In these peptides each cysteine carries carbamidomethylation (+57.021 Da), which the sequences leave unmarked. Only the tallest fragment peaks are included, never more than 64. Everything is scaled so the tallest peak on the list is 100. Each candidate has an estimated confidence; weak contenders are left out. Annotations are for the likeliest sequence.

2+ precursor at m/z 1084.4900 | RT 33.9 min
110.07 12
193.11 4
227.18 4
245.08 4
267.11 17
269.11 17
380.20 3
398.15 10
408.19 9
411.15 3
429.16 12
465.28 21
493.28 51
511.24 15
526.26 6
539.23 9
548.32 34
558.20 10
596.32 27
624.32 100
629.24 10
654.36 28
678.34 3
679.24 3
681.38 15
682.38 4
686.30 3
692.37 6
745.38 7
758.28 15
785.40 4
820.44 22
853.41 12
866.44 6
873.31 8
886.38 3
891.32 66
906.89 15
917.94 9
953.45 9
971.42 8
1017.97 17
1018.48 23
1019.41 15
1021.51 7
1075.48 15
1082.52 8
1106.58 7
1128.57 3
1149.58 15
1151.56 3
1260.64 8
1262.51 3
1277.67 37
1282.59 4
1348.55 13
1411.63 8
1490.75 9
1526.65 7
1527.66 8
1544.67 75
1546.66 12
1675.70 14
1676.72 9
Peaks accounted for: y6 = 679.24 | y8 +PD = 891.32 | y9 +K = 1019.41 | y12 +SNQ = 1348.55 | y14 +PV = 1544.67 | y15 +M = 1675.70 | y16(2+) +H = 906.89 | y17(2+) +E = 971.42 | b2 +IL = 227.18 | b4 +EH = 493.28 | b5 +M = 624.32 | b7 +PV = 820.44 | b9 +SN = 1021.51 | b10 +Q = 1149.58 | b11 +K = 1277.67 | b13(2+) +PD = 745.38 | b15(2+) +TD = 853.41 | b16(2+) +E = 917.94 | b17(2+) +A = 953.45 | b18(2+) +E = 1017.97 | y2-18 = 245.08 | y8-18 = 873.31 | y14-18 = 1526.65 | y14-17 = 1527.66 | b11-17 = 1260.64 | a4 = 465.28 | a5 = 596.32 | p-18(2+) = 1075.48 | int. EH = 267.11 | int. HM = 269.11 | int. LEH = 380.20 | int. EHM = 398.15 | int. PDTD = 429.16 | int. LEHM = 511.24 | int. PVSNQ = 526.26 | int. PDTDE = 558.20 | int. PDTDEA = 629.24 | int. PVSNQK = 654.36 | immonium H = 110.07 | b18(2+) 13C = 1018.48
Best hit: ILEHMPVSNQKPDTDEAED
Certainty: very high
Close rivals: none in contention
Mods: none
Formula: C90H142N24O36S
Theoretical neutral mass: 2166.9739 Da
Mass error: -3.9 ppm
From protein: Probable ATP-dependent RNA helicase DDX23 (DDX23, Q9BUQ8)
Position in protein: 566-584

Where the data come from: The analysed material came from Homo sapiens. Fragmentation mode: HCD.